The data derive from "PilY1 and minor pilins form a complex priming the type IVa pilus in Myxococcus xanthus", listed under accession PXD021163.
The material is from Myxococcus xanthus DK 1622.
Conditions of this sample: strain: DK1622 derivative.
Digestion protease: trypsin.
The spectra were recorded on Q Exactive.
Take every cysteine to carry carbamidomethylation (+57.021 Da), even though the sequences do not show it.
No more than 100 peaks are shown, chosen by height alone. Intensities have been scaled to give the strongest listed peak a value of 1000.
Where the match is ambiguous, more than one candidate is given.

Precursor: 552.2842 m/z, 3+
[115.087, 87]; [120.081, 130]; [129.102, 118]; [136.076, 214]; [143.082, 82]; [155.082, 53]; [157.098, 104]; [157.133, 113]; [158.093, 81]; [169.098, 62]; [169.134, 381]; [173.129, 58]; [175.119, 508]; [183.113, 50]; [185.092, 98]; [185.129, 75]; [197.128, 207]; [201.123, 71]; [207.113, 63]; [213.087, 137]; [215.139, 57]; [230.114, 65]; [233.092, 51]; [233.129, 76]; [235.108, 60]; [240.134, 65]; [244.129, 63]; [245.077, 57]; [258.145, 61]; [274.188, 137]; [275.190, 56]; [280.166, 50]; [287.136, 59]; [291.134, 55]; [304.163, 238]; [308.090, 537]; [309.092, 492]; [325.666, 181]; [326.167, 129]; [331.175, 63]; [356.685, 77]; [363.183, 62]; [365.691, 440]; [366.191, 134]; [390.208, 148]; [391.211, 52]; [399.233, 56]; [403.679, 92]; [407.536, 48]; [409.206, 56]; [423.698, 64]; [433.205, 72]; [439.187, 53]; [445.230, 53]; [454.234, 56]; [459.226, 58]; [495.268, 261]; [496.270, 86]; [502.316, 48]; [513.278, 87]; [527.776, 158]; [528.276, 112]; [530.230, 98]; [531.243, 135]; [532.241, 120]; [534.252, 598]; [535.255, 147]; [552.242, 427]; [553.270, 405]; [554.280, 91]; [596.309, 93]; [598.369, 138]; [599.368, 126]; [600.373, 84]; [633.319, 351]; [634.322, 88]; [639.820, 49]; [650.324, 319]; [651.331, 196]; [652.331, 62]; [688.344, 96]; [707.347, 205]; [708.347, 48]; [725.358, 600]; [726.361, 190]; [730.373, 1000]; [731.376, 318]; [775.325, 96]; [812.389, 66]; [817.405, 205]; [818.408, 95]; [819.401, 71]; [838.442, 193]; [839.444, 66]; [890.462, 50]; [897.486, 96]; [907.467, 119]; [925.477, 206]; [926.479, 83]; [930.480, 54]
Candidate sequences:
1) ELRNPDLSPVTEER	very strong
Mods: none
Formula: C69H115N21O26
Theoretical neutral mass: 1653.8322 Da
Error: -0.9 ppm
Share of listed intensity explained: 53%
Cleavages seen: 10 of 13
Protein match: Alpha-2-macroglobulin (MXAN_2417, Q1D9N6)
Residues: 1607-1620
Organism: Myxococcus xanthus
Observed mass: 1653.831 Da
Order not fixed by the main ion series: E1-R3, P5-D6
Annotated peaks: 157.098 = internal-SP-CO; 158.093 = y1-NH3; 169.134 = internal-PV-CO; 173.129 = internal-LS-CO; 175.119 = y1; 183.113 = internal-LS-H2O; 185.092 = internal-SP; 197.128 = internal-PV; 201.123 = internal-LS; 213.087 = internal-PD; 215.139 = a2; 287.136 = y2-NH3; 304.163 = y2; 356.685 = y6-H2O²⁺; 363.183 = b6²⁺; 365.691 = y6²⁺; 366.191 = y6²⁺+i; 399.233 = b3; 409.206 = y7²⁺; 433.205 = y3; 454.234 = b8-H2O²⁺; 495.268 = b4-H2O; 496.270 = b4-H2O+i; 513.278 = b4; 534.252 = y4; 535.255 = y4+i; 633.319 = y5; 634.322 = y5+i; 707.347 = b6-H2O; 708.347 = b6-H2O+i; 725.358 = b6; 726.361 = b6+i; 730.373 = y6; 731.376 = y6+i; 817.405 = y7; 818.408 = y7+i; 838.442 = b7; 839.444 = b7+i; 907.467 = b8-H2O; 925.477 = b8; 926.479 = b8+i